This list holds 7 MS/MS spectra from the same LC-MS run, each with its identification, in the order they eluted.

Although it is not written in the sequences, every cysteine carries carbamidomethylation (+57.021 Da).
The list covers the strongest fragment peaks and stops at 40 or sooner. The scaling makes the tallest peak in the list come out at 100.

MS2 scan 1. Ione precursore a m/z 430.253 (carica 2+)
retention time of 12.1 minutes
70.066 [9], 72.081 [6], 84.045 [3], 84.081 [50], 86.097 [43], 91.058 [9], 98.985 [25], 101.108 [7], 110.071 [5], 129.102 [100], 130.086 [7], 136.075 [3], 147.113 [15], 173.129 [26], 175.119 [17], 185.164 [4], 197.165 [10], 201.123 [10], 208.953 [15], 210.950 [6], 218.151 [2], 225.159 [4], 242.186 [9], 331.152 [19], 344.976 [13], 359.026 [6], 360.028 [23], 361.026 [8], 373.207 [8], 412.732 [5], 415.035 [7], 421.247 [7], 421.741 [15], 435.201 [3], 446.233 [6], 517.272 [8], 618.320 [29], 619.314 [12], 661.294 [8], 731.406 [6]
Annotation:
175.119: y1
446.233: y4
517.272: y5
618.320: y6
731.406: y7
242.186: b2
225.159: b2-NH3
101.108: a1
421.247: precursor-H2O^2
421.741: precursor-NH3^2
72.081: imm V
84.081: imm K-NH3
86.097: imm L/I
Peptide call: KLTAGVDR
Posterior probability: 0.99
Modifications: none

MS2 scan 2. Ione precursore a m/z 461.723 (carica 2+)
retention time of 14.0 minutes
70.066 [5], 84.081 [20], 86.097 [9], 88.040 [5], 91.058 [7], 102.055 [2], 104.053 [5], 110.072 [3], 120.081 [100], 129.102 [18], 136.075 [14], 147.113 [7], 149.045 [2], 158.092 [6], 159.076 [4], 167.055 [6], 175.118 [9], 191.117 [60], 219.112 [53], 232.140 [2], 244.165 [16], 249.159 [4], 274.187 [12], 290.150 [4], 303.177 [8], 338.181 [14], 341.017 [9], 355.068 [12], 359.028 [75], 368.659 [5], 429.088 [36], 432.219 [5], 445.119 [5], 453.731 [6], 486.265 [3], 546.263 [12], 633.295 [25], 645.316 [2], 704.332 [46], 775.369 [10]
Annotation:
175.118: y1
232.140: y2
303.177: y3
432.219: y4
546.263: y5
633.295: y6
704.332: y7
775.369: y8
219.112: b2
290.150: b3
158.092: y1-NH3
191.117: a2
159.076: internal AS
102.055: imm E
120.081: imm F
Peptide call: FAASNEAGR
Posterior probability: 0.99
Modifications: none

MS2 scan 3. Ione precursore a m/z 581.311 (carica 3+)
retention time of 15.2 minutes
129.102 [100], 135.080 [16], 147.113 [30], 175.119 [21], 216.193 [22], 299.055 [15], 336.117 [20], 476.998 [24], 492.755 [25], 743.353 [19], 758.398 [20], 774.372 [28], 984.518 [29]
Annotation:
175.119: y1
774.372: y6
984.518: y8
492.755: y8^2
743.353: y12^2
129.102: b2^2
758.398: b6
Peptide call: KKEDEKPIEENLNR
Posterior probability: 0.90
Modifications: none; From protein: Coiled-coil domain-containing protein (100118172, A0A7M7GAE6)

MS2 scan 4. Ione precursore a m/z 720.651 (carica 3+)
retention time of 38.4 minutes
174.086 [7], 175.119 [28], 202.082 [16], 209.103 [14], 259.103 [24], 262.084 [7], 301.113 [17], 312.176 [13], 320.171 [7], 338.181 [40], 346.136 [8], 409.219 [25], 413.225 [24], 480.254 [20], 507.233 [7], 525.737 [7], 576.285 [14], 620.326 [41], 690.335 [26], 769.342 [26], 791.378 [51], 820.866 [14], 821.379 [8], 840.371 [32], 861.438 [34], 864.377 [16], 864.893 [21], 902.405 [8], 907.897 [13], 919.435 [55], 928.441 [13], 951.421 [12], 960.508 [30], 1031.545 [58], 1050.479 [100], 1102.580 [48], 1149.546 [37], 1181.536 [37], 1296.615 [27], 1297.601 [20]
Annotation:
175.119: y1
312.176: y2
413.225: y3
576.285: y4
690.335: y5
791.378: y6
919.435: y7
1050.479: y8
525.737: y8^2
1149.546: y9
1296.615: y10
820.866: y13^2
864.377: y14^2
907.897: y15^2
951.421: y16^2
259.103: b3
346.136: b4
902.405: y7-NH3
174.086: internal NS-CO
202.082: internal NS
Peptide call: SGNSSSSQEFVMQTNYTHR
Posterior probability: 0.99
Modifications: none; From protein: Peroxisomal multifunctional enzyme type 2 (100123018, A0A7M7G8S9)

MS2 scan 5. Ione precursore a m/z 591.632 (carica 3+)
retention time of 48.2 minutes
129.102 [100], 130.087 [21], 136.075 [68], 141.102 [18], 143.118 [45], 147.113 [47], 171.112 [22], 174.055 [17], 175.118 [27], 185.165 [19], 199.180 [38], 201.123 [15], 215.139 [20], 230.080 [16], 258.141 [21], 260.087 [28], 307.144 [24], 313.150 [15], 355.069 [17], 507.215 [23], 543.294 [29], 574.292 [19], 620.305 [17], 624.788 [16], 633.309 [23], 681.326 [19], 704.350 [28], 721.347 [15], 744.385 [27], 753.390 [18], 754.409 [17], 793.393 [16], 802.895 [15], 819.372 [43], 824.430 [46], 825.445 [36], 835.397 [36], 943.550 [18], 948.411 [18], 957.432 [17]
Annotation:
147.113: y1
633.309: y5
704.350: y6
819.372: y7
948.411: y8
129.102: y1-H2O
130.087: y1-NH3
258.141: y2-H2O
Peptide call: KIHFLDAEDADEIEK
Posterior probability: 0.90
Modifications: none; From protein: RNA helicase (A0A7M7QBS9)

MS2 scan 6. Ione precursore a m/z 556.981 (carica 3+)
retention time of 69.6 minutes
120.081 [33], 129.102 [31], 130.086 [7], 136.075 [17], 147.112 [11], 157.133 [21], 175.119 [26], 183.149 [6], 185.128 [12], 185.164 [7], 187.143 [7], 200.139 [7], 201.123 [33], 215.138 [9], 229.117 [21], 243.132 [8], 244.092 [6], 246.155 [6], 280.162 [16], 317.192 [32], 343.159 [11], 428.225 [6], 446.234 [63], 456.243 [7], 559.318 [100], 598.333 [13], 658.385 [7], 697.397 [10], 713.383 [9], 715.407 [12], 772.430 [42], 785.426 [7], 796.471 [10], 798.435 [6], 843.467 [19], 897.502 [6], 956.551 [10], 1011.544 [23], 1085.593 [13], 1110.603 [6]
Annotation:
175.119: y1
246.155: y2
317.192: y3
446.234: y4
559.318: y5
280.162: y5^2
658.385: y6
715.407: y7
772.430: y8
843.467: y9
956.551: y10
1085.593: y11
785.426: y15^2
229.117: b2
343.159: b3
456.243: b4
713.383: b6
897.502: b8
1011.544: b10
1110.603: b11
428.225: y4-H2O
697.397: y7-H2O
201.123: a2
157.133: internal LA-CO
185.128: internal LA
215.138: internal EL-CO
243.132: internal EL
244.092: internal EN
Peptide call: VENLKELAGGVLEAAR
Posterior probability: 0.99
Modifications: none; From protein: Uncharacterized protein (A0A7M7IPT6)

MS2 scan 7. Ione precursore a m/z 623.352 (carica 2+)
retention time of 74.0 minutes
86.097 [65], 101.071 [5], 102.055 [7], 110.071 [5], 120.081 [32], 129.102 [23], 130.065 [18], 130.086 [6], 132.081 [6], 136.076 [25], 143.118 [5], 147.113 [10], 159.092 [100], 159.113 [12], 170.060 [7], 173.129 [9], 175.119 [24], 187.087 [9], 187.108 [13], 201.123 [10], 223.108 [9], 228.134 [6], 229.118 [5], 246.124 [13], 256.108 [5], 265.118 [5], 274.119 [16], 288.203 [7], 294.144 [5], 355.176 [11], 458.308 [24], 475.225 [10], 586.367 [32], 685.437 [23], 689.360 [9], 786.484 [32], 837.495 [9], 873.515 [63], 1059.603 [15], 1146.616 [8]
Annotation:
175.119: y1
288.203: y2
458.308: y4
586.367: y5
685.437: y6
786.484: y7
873.515: y8
1059.603: y9
1146.616: y10
187.108: b2
355.176: b3-H2O
159.113: a2
173.129: internal TV-CO
201.123: internal TV
228.134: internal VQ
246.124: internal SW-CO
256.108: internal SW-H2O
274.119: internal SW
86.097: imm L/I
101.071: imm Q
159.092: imm W
Peptide call: VSWSTVQGLIR
Posterior probability: 0.99
Modifications: none; From protein: Ubiquitin-like domain-containing protein (A0A7M7T9E3)

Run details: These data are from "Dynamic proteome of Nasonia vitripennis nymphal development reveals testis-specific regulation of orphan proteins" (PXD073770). The sample originates from Nasonia vitripennis. Digestion was done with trypsin. Measurements were performed with Q Exactive HF as the instrument.